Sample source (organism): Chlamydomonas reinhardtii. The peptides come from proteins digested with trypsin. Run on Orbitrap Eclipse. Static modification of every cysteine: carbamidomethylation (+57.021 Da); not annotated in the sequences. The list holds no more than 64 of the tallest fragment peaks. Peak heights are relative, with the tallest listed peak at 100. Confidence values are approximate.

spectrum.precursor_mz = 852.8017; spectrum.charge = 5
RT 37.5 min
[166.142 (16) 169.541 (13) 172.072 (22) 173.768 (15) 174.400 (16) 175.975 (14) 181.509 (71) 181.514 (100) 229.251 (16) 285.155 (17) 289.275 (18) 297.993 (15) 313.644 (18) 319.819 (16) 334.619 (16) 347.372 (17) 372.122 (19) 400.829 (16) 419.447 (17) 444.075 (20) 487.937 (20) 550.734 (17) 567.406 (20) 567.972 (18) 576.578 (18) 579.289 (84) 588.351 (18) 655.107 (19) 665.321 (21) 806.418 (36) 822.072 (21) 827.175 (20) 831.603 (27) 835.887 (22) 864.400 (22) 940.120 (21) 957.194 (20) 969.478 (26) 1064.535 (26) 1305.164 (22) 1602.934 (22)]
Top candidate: GNLYTWDTDTGTVAHM(+15.99)YEAGHKGPVQFAQVYNLPSYGR, probability 0.60
Assignments: 172.07 (b2), 285.16 (b3), 579.29 (y5), 806.42 (y7), 969.48 (y8)